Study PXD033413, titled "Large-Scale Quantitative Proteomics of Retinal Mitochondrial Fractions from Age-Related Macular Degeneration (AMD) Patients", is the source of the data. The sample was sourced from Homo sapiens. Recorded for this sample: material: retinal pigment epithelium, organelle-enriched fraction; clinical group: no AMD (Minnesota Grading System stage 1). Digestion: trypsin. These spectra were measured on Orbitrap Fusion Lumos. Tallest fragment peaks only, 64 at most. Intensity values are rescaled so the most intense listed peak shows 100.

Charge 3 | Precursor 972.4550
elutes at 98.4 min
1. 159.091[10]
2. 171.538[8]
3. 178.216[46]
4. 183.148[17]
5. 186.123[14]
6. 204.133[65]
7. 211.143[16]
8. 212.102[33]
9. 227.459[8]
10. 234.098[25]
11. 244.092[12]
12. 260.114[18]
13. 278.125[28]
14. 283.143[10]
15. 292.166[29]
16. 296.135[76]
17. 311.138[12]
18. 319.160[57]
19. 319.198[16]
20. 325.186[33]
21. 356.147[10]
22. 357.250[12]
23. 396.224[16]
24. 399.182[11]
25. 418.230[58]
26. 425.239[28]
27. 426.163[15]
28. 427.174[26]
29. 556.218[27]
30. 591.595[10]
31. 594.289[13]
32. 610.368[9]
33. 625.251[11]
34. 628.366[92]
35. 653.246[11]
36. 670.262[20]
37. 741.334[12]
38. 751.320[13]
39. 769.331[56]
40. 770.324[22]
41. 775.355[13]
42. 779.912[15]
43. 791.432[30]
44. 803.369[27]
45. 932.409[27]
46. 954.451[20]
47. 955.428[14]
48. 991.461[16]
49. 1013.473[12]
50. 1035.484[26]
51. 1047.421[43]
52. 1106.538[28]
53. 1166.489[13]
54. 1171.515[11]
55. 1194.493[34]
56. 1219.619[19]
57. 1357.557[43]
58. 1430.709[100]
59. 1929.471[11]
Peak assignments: internal PI-CO (183.15), y2-H2O (186.12), y2 (204.13), internal PI (211.14), internal PN (212.10), internal EN (244.09), b3-H2O (278.13), internal FY-CO (283.14), internal YK (292.17), b3 (296.14), internal FY (311.14), y3 (319.16), internal PNL (325.19), y7++ (396.22), a4 (399.18), y4 (418.23), internal PIVD (425.24), internal YDF (426.16), b4 (427.17), b5 (556.22), y6 (628.37), b6-NH3 (653.25), b6 (670.26), a7 (741.33), b7-H2O (751.32), b7 (769.33), y14++ (779.91), y7 (791.43), b8 (932.41), y9 (1035.48), b9 (1047.42), y10 (1106.54), a10 (1166.49), b10 (1194.49), y11 (1219.62), b11 (1357.56), y13 (1430.71)
Potential peptides:
1) GTHMENVYDFYKPNLAS(+27.99)EYPIVDGK, high, 90%
Formula: C132H191N31O42S
Precursor error: -1.8 ppm
Matched intensity: 77%
Cleavages seen: 18 of 24
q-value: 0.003
From protein: Hydroxymethylglutaryl-CoA synthase, mitochondrial (HMGCS2, P54868)
Residues: 232-256
Organism: Homo sapiens